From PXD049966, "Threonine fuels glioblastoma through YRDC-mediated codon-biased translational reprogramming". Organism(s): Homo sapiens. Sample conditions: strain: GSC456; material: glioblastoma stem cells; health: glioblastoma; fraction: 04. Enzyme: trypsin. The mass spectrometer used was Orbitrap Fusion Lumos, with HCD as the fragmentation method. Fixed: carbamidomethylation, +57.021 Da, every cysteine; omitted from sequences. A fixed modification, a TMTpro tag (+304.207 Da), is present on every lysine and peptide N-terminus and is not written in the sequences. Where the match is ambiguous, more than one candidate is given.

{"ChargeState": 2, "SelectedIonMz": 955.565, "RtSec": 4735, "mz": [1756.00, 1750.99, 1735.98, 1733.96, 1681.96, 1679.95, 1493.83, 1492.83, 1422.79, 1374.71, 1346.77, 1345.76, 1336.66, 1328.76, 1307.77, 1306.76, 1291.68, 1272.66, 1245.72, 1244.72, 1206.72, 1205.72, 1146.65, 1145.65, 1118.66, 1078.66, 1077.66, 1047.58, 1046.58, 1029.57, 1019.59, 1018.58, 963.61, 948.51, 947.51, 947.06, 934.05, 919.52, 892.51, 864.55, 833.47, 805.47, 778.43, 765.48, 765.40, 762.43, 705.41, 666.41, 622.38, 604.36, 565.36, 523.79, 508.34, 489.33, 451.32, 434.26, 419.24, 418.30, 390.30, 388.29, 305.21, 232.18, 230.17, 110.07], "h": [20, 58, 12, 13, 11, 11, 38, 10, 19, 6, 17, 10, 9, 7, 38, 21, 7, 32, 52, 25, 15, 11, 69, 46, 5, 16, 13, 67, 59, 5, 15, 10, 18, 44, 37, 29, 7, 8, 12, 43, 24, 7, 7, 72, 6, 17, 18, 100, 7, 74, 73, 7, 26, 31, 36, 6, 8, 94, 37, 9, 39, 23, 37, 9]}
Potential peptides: {"IADTGANVVVTGGK": "99%"}
Modified residues: only the fixed ones | Calculated monoisotopic mass: 1909.1130 Da | Matched intensity: 65% | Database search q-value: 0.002 | Protein match: T-complex protein 1 subunit theta (CCT8, P50990) | Residues whose order the peaks leave open: none
Fragment matches:
- 305.21: tag ion
- 390.30: a1
- 418.30: b1
- 451.32: y1
- 489.33: b2
- 508.34: y2
- 565.36: y3
- 604.36: b3
- 666.41: y4
- 705.41: b4
- 762.43: b5
- 765.48: y5
- 805.47: a6
- 833.47: b6
- 864.55: y6
- 919.52: a7
- 947.51: b7
- 948.51: b7 isotope
- 963.61: y7
- 1018.58: a8
- 1046.58: b8
- 1047.58: b8 isotope
- 1077.66: y8
- 1078.66: y8 isotope
- 1145.65: b9
- 1205.72: y10
- 1206.72: y10 isotope
- 1244.72: b10
- 1306.76: y11
- 1345.76: b11
- 1346.77: b11 isotope
- 1492.83: y13